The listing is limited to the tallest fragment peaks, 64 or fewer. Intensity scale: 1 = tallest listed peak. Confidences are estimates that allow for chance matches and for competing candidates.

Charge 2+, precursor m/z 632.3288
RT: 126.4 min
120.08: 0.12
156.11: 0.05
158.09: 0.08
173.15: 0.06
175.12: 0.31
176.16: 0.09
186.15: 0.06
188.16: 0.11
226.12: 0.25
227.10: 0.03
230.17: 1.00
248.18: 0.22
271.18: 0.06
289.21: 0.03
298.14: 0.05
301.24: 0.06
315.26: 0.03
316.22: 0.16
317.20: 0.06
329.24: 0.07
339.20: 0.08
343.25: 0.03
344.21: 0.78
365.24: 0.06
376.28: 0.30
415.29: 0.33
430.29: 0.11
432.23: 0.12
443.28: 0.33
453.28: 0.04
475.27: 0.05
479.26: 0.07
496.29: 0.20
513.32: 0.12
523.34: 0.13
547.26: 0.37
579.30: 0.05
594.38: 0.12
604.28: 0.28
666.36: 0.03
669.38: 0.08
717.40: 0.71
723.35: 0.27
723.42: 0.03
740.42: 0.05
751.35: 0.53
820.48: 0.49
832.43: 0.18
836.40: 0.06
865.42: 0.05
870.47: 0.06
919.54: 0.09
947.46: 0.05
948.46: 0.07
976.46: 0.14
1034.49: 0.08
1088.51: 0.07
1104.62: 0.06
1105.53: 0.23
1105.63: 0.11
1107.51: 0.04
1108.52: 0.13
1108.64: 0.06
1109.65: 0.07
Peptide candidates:
* [+229.1629]-SDDGFPQIR 0.99
Mods: a TMT 6/10/11-plex tag on the N-terminus
Formula: C52[13C]4H87N14[15N]O18
Monoisotopic mass: 1262.6458 Da
Precursor error: -2.2 ppm
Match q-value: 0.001
Source protein: Sialate O-acetylesterase (SIAE, Q9HAT2)
Location: 332-340
Taxon: Homo sapiens
Fragment matches: F immonium = 120.08, y1-NH3 = 158.09, y1 = 175.12, cleaved tag = 230.17, y2-NH3 = 271.18, a1 = 289.21, b1 = 317.20, internal PQI = 339.20, b2 = 432.23, y4-NH3 = 496.29, y4 = 513.32, b3 = 547.26, b4 = 604.28, y6 = 717.40, a5 = 723.35, b5 = 751.35, y7 = 832.43, y8 = 947.46, a7 = 948.46, b7 = 976.46

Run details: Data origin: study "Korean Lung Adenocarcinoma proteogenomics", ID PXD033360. Material from Homo sapiens was analysed. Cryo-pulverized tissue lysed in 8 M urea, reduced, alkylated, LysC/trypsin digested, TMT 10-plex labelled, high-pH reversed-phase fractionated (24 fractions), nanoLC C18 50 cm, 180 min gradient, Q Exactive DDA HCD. Proteins were cut into peptides with trypsin. Note that the data were acquired on Q Exactive with HCD fragmentation.